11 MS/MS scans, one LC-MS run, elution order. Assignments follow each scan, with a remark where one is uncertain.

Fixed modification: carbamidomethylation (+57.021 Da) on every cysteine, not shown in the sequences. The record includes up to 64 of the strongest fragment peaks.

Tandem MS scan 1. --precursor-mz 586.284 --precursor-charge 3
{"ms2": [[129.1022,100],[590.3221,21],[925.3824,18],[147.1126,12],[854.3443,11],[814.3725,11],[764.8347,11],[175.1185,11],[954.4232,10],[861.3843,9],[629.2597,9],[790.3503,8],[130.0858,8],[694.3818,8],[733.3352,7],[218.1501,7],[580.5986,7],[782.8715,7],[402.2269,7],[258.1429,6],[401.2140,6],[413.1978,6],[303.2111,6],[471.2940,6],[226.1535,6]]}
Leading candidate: KVDTHIHAASCM[+15.9949]NQK selected as M+1, fairly high, 90%
Modified residues: oxidation on M12
Calculated monoisotopic mass: 1754.8192 Da
Backbone bonds with an ion: 6 of 14
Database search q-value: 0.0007
Order not fixed by the main ion series: D3-I6, A9-Q14
Assigned peaks:
- 129.10: y1-18
- 925.38: y8
- 147.11: y1
- 854.34: y7
- 814.37: y14^2
- 764.83: y13^2
- 861.38: y8-64
- 790.35: y7-64
- 130.09: y1-17
- 694.38: b6
- 258.14: y2-17

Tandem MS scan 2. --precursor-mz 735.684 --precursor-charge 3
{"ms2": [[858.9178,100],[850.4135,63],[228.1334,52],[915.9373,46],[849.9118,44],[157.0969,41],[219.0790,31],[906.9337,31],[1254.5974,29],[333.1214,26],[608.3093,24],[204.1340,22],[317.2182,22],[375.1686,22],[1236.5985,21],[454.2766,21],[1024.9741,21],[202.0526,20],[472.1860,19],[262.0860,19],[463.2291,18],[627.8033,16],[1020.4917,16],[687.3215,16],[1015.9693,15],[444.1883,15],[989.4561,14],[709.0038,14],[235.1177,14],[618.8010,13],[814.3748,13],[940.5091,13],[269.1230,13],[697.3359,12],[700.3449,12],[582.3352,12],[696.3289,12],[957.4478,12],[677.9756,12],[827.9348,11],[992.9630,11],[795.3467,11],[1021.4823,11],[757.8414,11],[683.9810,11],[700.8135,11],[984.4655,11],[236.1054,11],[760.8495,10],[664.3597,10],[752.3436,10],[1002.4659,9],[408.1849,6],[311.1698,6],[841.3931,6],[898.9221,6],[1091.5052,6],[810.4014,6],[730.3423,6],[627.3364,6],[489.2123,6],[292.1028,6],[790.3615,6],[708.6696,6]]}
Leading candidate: GVAM[+15.9949]NPVEHPHGGGNH[+15.9949]QHIGK, medium, 65%
Assigned peaks:
- 858.92: y16^2
- 850.41: y16-18^2 M+1
- 228.13: b3
- 915.94: y17^2
- 849.91: y16-18^2
- 157.10: b2
- 219.08: int. AM[+15.9949]
- 906.93: y17-18^2
- 1254.60: y12
- 333.12: int. AM[+15.9949]N
- 204.13: y2
- 317.22: y3
- 375.17: b4
- 454.28: y4
- 1024.97: y19^2
- 472.19: b5-17
- 262.09: int. M[+15.9949]N
- 463.23: int. PVEH
- 627.80: y12^2
- 1020.49: y10
- 1015.97: y19-18^2
- 989.46: y18^2
- 235.12: int. HP
- 814.37: b8
- 697.34: int. PVEHPH
- 582.34: y5
- 696.33: y13^2
- 760.85: y14^2
- 752.34: y14-17^2
- 311.17: b4-64
- 489.21: b5

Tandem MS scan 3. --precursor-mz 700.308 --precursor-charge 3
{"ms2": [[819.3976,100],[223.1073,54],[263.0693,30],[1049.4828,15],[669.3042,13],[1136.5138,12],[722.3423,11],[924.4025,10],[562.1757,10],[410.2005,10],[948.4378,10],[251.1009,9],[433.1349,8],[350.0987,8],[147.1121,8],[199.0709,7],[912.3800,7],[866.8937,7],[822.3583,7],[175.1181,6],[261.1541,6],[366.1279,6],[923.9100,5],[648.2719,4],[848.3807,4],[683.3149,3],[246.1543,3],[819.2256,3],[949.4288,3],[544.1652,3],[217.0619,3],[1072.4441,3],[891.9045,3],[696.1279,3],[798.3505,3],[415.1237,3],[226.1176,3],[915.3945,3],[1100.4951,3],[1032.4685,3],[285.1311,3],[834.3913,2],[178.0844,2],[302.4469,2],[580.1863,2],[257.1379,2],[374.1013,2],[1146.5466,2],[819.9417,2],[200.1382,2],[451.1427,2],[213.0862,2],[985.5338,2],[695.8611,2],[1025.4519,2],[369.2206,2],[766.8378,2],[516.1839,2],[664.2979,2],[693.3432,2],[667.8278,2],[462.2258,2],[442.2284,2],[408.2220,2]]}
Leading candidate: SYDAQGHQGQINDM[+15.9949]QFNK selected as M+2, fairly high, 95%
Modified residues: oxidation on M14
Calculated monoisotopic mass: 2095.9018 Da
Backbone bonds with an ion: 10 of 17
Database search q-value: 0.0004
Order not fixed by the main ion series: S1-Y2, A4-Q5, G6-Q10, M14-Q15
Assigned peaks:
- 223.11: a2
- 1136.51: y9-17
- 251.10: b2
- 147.11: y1
- 912.38: y7
- 822.36: y14-17^2
- 261.15: y2
- 366.13: b3
- 923.91: y16^2
- 848.38: y7-64
- 683.31: y5
- 1072.44: b10
- 891.90: y16-64^2
- 798.35: y6
- 915.39: y16-17^2
- 1146.55: y10-64
- 1025.45: y8
- 766.84: y13^2
- 408.22: y3

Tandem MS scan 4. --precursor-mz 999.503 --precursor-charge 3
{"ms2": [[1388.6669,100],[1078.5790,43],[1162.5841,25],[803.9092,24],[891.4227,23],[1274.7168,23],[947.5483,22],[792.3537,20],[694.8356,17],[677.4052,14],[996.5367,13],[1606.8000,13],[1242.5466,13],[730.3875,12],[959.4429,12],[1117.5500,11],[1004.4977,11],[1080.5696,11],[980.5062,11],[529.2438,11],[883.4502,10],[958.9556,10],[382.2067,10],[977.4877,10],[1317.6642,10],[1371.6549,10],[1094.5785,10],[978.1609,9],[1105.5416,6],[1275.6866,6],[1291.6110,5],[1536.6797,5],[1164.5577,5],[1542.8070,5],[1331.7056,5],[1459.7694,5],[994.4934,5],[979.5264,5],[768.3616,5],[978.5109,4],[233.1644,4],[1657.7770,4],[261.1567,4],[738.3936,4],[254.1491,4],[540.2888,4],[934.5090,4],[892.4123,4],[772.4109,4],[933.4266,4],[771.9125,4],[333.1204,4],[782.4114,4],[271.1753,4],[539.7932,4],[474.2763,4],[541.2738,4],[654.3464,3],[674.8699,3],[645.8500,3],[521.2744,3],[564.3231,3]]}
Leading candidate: KANLHIGNVMPVGQM[+15.9949]PEGTIVCNLEEK selected as M+2, high, 98%
Modified residues: oxidation on M15
Calculated monoisotopic mass: 2993.4773 Da
Backbone bonds with an ion: 14 of 26
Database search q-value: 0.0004
Order not fixed by the main ion series: K1-H5, G7-V9, P11-V12, C22-K27
Assigned peaks:
- 1388.67: y12
- 1078.58: b10
- 1162.58: y10
- 803.91: b15^2
- 891.42: y7
- 1274.72: b12
- 947.55: b9
- 792.35: y6
- 694.84: y12^2
- 677.41: b6
- 1606.80: b15
- 730.39: b14^2
- 1004.50: y8
- 529.24: int. PVGQM[+15.9949]
- 958.96: y17^2
- 382.21: int. PVGQ
- 1371.65: y12-17
- 1105.54: y9
- 1291.61: y11
- 1542.81: b15-64
- 1331.71: b13
- 1459.77: b14
- 768.36: y13^2
- 254.15: int. PVG
- 333.12: int. GQM[+15.9949]
- 539.79: b10^2
- 474.28: b9^2
- 564.32: b5

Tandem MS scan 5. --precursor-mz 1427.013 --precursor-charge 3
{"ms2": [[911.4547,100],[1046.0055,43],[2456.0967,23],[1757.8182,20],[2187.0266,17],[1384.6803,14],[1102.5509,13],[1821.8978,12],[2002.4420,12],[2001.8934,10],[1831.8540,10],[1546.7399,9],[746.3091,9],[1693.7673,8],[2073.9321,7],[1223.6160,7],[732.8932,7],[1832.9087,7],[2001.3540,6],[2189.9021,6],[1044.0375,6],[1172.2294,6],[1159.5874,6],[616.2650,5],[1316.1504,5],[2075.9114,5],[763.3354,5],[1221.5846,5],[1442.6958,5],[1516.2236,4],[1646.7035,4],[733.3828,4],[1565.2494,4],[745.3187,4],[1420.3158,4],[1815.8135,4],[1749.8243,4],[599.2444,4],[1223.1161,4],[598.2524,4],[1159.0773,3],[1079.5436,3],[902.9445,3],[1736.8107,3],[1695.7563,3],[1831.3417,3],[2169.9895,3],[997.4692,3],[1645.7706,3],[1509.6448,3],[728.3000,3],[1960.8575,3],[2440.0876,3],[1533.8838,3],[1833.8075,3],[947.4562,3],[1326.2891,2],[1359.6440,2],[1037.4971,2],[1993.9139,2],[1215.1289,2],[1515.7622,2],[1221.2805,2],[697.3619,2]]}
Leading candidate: SNTGGQAFPQCVFDHWQILPGDPMEAGTRPHQVVQDTR selected as M+2, fairly high, 90%
Modified residues: only the fixed ones
Calculated monoisotopic mass: 4275.9967 Da
Backbone bonds with an ion: 15 of 37
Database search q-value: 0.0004
Order not fixed by the main ion series: S1-A7, P9-C11, F13-D14, G21-D22, P23-E25, G27-R29, P30-R38
Assigned peaks:
- 911.45: y16^2
- 1046.01: y19^2
- 2456.10: b22
- 1757.82: y30^2
- 2187.03: b19
- 1384.68: y24^2
- 1102.55: y20^2
- 1821.90: y16
- 1831.85: y31^2 M+1
- 746.31: b8-17
- 2073.93: b18
- 1223.62: y22^2 M+1
- 732.89: y13^2
- 1159.59: y21^2 M+1
- 616.27: b7
- 1316.15: y23^2
- 763.34: b8
- 1646.70: b15
- 1565.25: y27^2
- 745.32: b8-18
- 1420.32: precursor-18^3
- 599.24: b7-17
- 1223.12: y22^2
- 598.25: b7-18
- 1159.08: y21^2
- 1079.54: y9
- 902.94: y16-17^2
- 1831.34: y31^2
- 2169.99: b19-17
- 997.47: y18^2
- 1509.64: b14
- 1960.86: b17
- 1037.50: y19-17^2
- 1993.91: y18
- 1515.76: y26^2
- 697.36: y12^2

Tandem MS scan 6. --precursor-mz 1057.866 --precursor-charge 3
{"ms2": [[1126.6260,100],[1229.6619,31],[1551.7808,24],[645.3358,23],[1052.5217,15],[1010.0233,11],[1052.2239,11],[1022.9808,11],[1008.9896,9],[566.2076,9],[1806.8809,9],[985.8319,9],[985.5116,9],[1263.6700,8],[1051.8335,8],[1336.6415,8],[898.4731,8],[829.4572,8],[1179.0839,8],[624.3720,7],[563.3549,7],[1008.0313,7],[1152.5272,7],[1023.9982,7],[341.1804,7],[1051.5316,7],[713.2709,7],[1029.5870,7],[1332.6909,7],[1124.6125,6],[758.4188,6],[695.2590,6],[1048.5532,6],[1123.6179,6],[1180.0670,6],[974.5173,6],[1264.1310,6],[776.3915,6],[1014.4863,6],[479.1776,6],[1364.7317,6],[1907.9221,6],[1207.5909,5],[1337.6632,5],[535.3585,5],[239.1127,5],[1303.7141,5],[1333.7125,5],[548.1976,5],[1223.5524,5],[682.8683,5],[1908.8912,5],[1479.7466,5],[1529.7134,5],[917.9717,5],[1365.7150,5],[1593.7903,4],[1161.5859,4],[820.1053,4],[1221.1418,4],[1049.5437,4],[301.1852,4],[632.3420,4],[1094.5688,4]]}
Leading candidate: TDFDSFPDKVAIQLNDTHPSLAIPELMR selected as M+1, high, 99%
Modified residues: none
Calculated monoisotopic mass: 3169.5754 Da
Backbone bonds with an ion: 16 of 27
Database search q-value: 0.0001
Order not fixed by the main ion series: T1-D4, P7-D8, K9-V10, Q13-L14, S20-L21, P24-R28
Assigned peaks:
- 1126.63: y10
- 1229.66: y22^2
- 645.34: y5
- 1010.02: y18^2
- 1022.98: b18^2
- 566.21: b5
- 1806.88: b16
- 1263.67: y11
- 1336.64: b12
- 829.46: y7
- 624.37: int. PDKVAI
- 1152.53: b10
- 341.18: int. PDK
- 1051.53: precursor-18^3
- 713.27: b6
- 1029.59: y9
- 758.42: y6
- 695.26: b6-18
- 1123.62: y20^2
- 974.52: y17^2
- 1014.49: b18-17^2
- 479.18: b4
- 1364.73: y12
- 1907.92: b17
- 239.11: int. TH
- 548.20: b5-18
- 1223.55: b11
- 682.87: y12^2
- 1479.75: y13
- 917.97: y16^2
- 1593.79: y14
- 1221.14: y22-17^2
- 632.34: y11^2

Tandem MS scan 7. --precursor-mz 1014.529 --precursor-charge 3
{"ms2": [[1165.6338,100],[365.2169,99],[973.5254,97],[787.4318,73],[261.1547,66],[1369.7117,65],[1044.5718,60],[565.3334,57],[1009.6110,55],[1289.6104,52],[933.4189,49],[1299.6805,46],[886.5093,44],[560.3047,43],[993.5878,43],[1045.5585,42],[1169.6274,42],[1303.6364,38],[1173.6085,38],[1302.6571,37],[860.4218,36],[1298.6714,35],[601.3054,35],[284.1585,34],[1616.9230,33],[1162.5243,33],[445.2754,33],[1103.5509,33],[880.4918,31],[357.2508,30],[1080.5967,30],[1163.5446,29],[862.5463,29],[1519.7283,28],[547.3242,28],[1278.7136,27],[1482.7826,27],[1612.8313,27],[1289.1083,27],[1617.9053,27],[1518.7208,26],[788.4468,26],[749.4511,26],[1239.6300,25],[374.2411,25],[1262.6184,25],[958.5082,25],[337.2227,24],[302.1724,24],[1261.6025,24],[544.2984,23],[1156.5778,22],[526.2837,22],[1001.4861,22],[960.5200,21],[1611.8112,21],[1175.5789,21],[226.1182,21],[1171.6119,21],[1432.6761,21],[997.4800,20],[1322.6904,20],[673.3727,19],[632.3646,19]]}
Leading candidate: TVPPAVPGITFLSGGQSEEEASVNLDAINK selected as M+1, fairly high, 90%
Modified residues: none
Calculated monoisotopic mass: 3039.5401 Da
Backbone bonds with an ion: 13 of 29
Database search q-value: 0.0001
Order not fixed by the main ion series: T1-V6, P7-F11, L12-Q16, S17-E18, N24-L25, N29-K30
Assigned peaks:
- 365.22: int. VPPA
- 973.53: y9
- 787.43: y7
- 261.15: y2
- 1044.57: y10
- 565.33: b6
- 886.51: y8
- 560.30: y5
- 1173.61: y11
- 1302.66: y12
- 445.28: y4
- 1080.60: b11
- 1519.73: y14 M+1
- 547.32: b6-18
- 1518.72: y14
- 374.24: y3
- 1156.58: y11-17

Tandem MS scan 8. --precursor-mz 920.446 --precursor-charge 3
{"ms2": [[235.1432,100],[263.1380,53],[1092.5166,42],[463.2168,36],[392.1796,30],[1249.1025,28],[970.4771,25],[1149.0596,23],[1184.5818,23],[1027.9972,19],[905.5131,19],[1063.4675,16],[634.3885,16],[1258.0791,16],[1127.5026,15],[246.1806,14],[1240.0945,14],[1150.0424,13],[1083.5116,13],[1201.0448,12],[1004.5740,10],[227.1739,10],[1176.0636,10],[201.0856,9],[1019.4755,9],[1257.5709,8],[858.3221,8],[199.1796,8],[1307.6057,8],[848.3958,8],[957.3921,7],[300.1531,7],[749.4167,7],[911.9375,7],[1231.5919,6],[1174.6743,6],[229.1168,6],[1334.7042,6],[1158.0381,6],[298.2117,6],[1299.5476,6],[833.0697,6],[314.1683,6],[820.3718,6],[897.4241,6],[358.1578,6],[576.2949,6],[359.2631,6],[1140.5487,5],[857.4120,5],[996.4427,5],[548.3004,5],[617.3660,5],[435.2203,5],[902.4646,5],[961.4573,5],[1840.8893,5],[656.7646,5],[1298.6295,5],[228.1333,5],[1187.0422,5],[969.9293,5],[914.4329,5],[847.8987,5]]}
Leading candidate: YVEAIEDVPSGNICGLVGVDQFLVK, carrying a calcium ion in place of two protons (+37.947 Da) at an undetermined site, fairly high, 90%
Assigned peaks:
- 235.14: a2
- 263.14: b2
- 1092.52: y20^2
- 463.22: b4
- 392.18: b3
- 1249.10: y23^2
- 1149.06: y21^2
- 1184.58: y22^2
- 1028.00: y19^2
- 905.51: y8
- 634.39: y5
- 246.18: y2
- 1240.09: y23-18^2
- 1083.51: y20-18^2
- 1004.57: y9
- 1176.06: y22-17^2
- 201.09: int. EA
- 1019.48: y19-17^2
- 858.32: b7
- 957.39: b8
- 300.15: int. VEA
- 749.42: y6
- 1174.67: y11
- 229.12: int. VE
- 1334.70: y12
- 833.07: y23^3
- 314.17: int. EAI
- 576.29: b5
- 359.26: y3
- 1140.55: y21-17^2
- 617.37: y5-17
- 435.22: a4
- 1298.63: y24^2
- 228.13: int. NI
- 914.43: precursor-18^3

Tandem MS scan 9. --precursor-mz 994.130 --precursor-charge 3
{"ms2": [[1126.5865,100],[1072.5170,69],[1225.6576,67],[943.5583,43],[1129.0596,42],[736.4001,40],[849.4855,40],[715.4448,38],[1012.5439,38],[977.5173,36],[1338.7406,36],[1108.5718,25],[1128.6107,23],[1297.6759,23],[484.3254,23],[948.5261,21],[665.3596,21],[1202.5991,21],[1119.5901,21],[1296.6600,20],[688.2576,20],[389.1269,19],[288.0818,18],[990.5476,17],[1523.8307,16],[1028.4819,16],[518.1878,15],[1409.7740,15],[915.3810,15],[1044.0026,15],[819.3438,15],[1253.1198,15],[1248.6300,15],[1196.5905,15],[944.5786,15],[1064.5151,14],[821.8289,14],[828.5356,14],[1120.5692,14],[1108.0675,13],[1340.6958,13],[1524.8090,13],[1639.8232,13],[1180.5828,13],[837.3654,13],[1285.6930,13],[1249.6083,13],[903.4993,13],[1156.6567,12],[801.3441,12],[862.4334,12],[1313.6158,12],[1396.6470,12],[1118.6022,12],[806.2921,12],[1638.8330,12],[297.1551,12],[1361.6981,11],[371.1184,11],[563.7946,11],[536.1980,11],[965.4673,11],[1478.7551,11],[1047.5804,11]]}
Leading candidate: STN[+0.9840]GDTFLGGEDFDNALVNYLANEFKK, fairly high, 95%
Modified residues: deamidation on N3
Calculated monoisotopic mass: 2979.3774 Da
Backbone bonds with an ion: 16 of 26
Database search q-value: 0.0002
Order not fixed by the main ion series: S1-T2, N3-D5, G10-F13, N23-K27
Assigned peaks:
- 1126.59: y9
- 1072.52: y19^2
- 1225.66: y10
- 1129.06: y20^2
- 736.40: y6
- 849.49: y7
- 1012.54: y8
- 1338.74: y11
- 1108.57: y9-18
- 665.36: y5
- 1202.60: y21^2
- 389.13: int. TN[+0.9840]GD
- 288.08: int. N[+0.9840]GD
- 1523.83: y13
- 1409.77: y12
- 1044.00: y18^2
- 819.34: b8-18
- 1253.12: y22^2
- 1639.82: y14 M+1
- 837.37: b8
- 1396.65: y25^2
- 1638.83: y14
- 563.79: y9^2

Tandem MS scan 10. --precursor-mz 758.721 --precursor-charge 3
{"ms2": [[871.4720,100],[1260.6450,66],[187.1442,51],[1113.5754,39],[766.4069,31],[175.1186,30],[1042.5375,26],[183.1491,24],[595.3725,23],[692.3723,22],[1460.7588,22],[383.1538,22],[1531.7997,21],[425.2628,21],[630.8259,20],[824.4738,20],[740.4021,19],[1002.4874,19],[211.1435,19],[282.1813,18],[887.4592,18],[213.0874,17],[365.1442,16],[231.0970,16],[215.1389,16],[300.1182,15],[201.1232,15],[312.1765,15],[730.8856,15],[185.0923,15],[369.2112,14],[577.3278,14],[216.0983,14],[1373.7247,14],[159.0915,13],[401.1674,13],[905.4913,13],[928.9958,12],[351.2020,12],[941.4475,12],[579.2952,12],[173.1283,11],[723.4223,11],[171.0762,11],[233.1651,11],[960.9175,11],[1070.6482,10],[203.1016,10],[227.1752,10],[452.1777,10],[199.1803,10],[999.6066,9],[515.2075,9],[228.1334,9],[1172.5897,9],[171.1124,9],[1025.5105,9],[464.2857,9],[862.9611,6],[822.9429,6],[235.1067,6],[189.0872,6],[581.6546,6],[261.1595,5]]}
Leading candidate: ETSTNPIASIFAW[+31.9898]TQGLLHR, fairly high, 90%
Modified residues: dioxidation on W13
Calculated monoisotopic mass: 2273.1440 Da
Backbone bonds with an ion: 15 of 19
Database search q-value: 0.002
Order not fixed by the main ion series: E1-T2, S3-N5, G16-L17
Assigned peaks:
- 871.47: y15^2
- 1260.65: y10
- 1113.58: y9
- 766.41: y13^2
- 175.12: y1
- 1042.54: y8
- 183.15: int. PI-28
- 595.37: y5
- 1460.76: y12
- 1531.80: y13
- 425.26: y3
- 630.83: y10^2
- 824.47: y7
- 211.14: int. PI
- 282.18: int. PIA
- 213.09: b2-18
- 231.10: b2
- 300.12: b3-18
- 201.12: int. SI
- 312.18: y2
- 730.89: y12^2
- 369.21: int. PIAS
- 216.10: int. TN
- 1373.72: y11
- 159.09: Imm-W
- 401.17: b4-18
- 173.13: int. SI-28
- 723.42: y6
- 171.08: int. TS-18
- 203.10: a2
- 227.18: int. LL
- 199.18: int. LL-28
- 515.21: b5-18
- 171.11: int. GL
- 1025.51: y8-17
- 862.96: y15-17^2
- 822.94: y14^2
- 189.09: int. TS
- 261.16: y4-17^2

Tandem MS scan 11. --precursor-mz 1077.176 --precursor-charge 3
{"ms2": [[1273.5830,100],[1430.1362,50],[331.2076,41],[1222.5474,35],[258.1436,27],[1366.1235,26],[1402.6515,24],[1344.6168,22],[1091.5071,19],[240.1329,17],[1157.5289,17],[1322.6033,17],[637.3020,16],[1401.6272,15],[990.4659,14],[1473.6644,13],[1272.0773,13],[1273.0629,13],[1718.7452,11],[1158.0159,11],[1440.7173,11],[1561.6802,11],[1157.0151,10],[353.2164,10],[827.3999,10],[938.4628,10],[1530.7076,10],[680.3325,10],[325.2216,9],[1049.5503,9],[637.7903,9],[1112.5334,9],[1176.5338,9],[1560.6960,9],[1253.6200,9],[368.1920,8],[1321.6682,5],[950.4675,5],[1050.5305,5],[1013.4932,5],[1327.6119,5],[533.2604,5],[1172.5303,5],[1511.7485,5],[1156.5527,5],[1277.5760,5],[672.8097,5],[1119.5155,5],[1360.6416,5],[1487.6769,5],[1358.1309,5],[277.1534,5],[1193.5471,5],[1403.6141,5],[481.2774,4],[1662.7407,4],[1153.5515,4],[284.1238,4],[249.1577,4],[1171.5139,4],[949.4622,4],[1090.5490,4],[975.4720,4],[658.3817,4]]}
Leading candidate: not identified

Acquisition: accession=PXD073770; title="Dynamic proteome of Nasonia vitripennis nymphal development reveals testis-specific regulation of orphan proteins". The analysed material came from Nasonia vitripennis. The protein sample was treated with trypsin for digestion. What were the spectra measured on? Q Exactive HF.